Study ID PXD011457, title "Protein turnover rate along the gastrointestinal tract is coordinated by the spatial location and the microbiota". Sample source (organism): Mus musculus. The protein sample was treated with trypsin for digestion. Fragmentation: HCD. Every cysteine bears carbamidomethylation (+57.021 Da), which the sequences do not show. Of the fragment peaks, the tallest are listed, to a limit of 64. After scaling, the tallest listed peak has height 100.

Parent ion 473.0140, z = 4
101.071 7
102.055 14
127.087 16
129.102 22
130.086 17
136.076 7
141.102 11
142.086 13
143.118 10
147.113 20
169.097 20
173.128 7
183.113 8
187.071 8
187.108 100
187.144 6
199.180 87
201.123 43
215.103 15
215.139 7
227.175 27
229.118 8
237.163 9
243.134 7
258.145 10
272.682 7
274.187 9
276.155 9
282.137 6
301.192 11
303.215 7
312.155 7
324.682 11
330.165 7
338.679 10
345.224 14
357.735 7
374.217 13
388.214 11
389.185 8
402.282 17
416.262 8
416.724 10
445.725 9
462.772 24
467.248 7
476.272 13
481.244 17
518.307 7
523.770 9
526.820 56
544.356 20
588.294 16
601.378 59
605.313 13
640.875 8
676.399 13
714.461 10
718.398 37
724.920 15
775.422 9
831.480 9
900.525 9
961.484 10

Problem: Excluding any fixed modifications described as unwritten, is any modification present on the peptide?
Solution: Nope.

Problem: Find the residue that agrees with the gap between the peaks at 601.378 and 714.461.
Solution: A residue mass of 113.084, that of leucine or isoleucine (L/I), matches the observed gap of 113.083.

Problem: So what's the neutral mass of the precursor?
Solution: 1888.027 Da, calculated as (m/z − 1.00728) × 4.

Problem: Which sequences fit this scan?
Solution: DVGPHRDLVGELGAAVRK [99%]

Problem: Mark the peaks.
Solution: 147.113: y1; 303.215: y2; 402.282: y3; 237.163: y4++; 544.356: y5; 272.682: y5++; 601.378: y6; 301.192: y6++; 714.461: y7; 357.735: y7++; 900.525: y9; 215.103: b2; 389.185: b7++; 445.725: b8++; 523.770: b10++; 588.294: b11++; 129.102: y1-H2O; 130.086: y1-NH3; 187.108: a2; 718.398: internal-PHRDLV; 102.055: imm. E

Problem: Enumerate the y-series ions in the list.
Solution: y1, y2, y3, y4, y5, y6, y7 and y9.

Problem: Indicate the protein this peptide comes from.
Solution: Tissue alpha-L-fucosidase (Fuca1, Q99LJ1), residues 143 to 160.